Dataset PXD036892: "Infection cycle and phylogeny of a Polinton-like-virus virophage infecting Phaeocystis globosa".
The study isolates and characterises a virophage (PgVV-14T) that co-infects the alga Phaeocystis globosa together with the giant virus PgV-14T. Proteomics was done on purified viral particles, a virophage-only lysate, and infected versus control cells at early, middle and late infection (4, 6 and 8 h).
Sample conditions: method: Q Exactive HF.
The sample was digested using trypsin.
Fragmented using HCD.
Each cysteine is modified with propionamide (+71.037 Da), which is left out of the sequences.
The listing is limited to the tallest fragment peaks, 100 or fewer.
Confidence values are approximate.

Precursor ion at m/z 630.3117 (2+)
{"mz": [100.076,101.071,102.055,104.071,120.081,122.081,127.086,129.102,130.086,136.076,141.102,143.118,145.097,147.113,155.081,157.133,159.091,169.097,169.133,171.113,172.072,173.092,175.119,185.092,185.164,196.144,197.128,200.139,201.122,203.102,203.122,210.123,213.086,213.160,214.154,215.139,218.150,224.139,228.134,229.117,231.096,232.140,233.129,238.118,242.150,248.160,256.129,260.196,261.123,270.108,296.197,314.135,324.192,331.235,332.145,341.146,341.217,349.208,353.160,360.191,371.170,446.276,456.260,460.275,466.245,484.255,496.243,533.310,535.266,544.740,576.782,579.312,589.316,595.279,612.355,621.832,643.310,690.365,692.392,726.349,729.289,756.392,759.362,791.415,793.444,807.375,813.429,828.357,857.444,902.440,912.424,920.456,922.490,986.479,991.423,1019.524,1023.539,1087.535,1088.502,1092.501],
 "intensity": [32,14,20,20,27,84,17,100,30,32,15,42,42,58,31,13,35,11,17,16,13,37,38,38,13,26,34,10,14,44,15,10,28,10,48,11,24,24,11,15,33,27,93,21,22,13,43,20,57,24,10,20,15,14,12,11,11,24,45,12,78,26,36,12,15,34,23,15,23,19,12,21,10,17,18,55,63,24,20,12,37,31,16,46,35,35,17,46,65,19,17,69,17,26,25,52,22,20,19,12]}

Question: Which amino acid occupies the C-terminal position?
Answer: K, that is, lysine.

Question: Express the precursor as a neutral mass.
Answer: The m/z less the proton mass (1.00728), all multiplied by 2, is 1258.609 Da.

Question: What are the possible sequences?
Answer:
* ATTETLFM[Oxidation]TTK, probability 0.99

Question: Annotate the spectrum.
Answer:
mz,ion
129.102,y1-H2O
857.444,y7
643.310,y5
147.113,y1
256.129,b3-H2O
145.097,a2
173.092,b2
793.444,y7-CH4SO
756.392,y6
155.081,b2-H2O
130.086,y1-NH3
120.081,Imm-F
986.479,y8
349.208,y3
535.266,y9-H2O++
496.243,y4
1023.539,y9-CH4SO
579.312,y5-CH4SO
692.392,y6-CH4SO
102.055,Imm-E
1087.535,y9
922.490,y8-CH4SO
248.160,y2

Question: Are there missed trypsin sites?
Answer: There are none.

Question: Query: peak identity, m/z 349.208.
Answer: m/z 349.208 corresponds to y3, i.e. the last 3 residues (TTK), charge 1+.